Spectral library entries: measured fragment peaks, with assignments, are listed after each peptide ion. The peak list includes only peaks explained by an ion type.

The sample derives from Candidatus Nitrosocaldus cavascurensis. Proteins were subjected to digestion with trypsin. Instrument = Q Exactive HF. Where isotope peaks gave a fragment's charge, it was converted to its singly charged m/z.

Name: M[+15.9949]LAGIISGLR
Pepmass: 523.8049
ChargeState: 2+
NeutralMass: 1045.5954
Mz: [86.097, 175.119, 197.129, 233.131, 261.126, 268.165, 332.163, 432.256, 545.340, 658.424, 715.445, 786.482, 899.564]
ab: [65, 12, 7, 72, 35, 8, 20, 12, 33, 8, 73, 100, 12]
ion: ["imm. L/I", "y(1)", "b(2)-CH4SO", "a(2)", "b(2)", "b(3)-CH4SO", "b(3)", "y(4)", "y(5)", "y(6)", "y(7)", "y(8)", "y(9)"]
P(correct): 0.99